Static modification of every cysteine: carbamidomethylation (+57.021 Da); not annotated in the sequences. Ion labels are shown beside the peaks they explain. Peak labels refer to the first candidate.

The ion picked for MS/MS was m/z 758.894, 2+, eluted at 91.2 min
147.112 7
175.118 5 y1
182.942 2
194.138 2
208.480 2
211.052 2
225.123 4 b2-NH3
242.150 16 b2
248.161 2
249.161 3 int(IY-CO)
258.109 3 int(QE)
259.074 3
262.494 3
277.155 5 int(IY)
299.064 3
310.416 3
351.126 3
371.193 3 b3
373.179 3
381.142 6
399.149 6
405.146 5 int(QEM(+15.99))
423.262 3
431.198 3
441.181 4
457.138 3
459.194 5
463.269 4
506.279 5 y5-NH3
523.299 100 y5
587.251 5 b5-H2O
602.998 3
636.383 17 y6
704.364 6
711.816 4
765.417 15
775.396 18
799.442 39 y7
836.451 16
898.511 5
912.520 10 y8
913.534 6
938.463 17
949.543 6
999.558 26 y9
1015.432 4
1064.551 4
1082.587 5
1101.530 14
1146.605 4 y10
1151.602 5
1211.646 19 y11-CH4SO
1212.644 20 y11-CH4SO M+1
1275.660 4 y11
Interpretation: IQEM(+15.99)SIYIPPGPR (99%)
Modifications: oxidation on M4 | Molecular formula: C68H109N17O20S | Calculated monoisotopic mass: 1515.7756 Da | Matched intensity: 59% | Backbone bonds with an ion: 8 of 12 | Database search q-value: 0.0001 | Taxon: Bdellovibrio bacteriovorus | Observed mass: 1515.773 Da | Stretches of unproven order: I1-Q2, P9-P12

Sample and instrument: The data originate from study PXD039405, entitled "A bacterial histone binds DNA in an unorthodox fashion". Sample conditions: organism: Bdellovibrio bacteriovorus; material: cells; extract: whole cell extract; method: Q Exactive, HCD, 120 min gradient. Protease used: trypsin. Fragmentation technique: HCD.